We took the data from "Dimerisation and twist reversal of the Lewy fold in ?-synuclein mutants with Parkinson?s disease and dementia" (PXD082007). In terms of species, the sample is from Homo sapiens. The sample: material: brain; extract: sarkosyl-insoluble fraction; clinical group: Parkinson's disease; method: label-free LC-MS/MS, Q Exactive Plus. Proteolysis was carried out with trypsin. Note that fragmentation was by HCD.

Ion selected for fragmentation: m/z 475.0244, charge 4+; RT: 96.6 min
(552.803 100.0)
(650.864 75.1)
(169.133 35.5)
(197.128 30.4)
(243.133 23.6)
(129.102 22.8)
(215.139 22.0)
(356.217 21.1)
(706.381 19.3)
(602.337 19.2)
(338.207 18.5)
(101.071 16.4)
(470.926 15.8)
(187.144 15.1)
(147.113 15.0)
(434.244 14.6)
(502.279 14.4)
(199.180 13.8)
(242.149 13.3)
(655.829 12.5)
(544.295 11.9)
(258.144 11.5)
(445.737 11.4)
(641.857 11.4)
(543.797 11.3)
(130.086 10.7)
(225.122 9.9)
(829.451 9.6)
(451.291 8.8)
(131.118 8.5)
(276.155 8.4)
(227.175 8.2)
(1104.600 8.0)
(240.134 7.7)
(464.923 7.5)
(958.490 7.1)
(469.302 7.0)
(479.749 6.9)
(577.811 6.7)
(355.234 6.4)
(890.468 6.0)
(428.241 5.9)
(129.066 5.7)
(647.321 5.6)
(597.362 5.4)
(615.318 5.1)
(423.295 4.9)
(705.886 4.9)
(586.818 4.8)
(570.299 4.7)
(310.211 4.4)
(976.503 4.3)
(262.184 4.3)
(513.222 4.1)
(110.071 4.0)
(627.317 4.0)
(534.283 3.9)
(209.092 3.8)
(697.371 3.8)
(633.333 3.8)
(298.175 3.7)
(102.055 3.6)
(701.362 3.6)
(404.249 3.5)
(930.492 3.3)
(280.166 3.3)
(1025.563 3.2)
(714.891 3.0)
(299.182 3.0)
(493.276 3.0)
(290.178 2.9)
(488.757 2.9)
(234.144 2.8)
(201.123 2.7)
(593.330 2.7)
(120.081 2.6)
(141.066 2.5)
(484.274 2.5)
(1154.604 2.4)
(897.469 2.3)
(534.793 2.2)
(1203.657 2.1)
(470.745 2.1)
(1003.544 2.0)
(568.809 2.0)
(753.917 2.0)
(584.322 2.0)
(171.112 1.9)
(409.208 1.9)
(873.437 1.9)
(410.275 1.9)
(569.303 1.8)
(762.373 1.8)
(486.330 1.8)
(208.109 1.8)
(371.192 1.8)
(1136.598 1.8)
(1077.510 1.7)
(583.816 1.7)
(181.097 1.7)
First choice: ELLLQPVTISRNEKEK - 0.99
Error: +0.2 ppm; Intensity explained: 73%; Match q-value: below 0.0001; From protein: Actin-related protein 2/3 complex subunit 4 (ARPC4, P59998); Position in protein: 45-60; Protein's organism: Homo sapiens; Precursor neutral mass: 1896.068 Da; Residues the ladder does not order: E1-L2, S10-E13
Ion assignments: 147.113: y1, 276.155: y2, 404.249: y3, 890.468: y7, 445.737: y7^2+, 1003.544: y8, 502.279: y8^2+, 1104.600: y9, 552.803: y9^2+, 1203.657: y10, 602.337: y10^2+, 650.864: y11^2+, 434.244: y11^3+, 714.891: y12^2+, 243.133: b2, 356.217: b3, 469.302: b4, 597.362: b5, 584.322: b15^3+, 129.102: y1-H2O, 130.086: y1-NH3, 258.144: y2-H2O, 873.437: y7-NH3, 493.276: y8-H2O^2+, 543.797: y9-H2O^2+, 593.330: y10-H2O^2+, 641.857: y11-H2O^2+, 705.886: y12-H2O^2+, 706.381: y12-NH3^2+, 225.122: b2-H2O, 338.207: b3-H2O, 451.291: b4-H2O, 102.055: a1, 215.139: a2, 169.133: internal PV-CO, 197.128: internal PV, 199.180: internal LL-CO, 201.123: internal VT, 227.175: internal LL, 242.149: internal LQ, 280.166: internal PVT-H2O, 298.175: internal PVT, 355.234: internal LLQ, 101.071: immonium Q, 544.295: y9-H2O^2+ 13C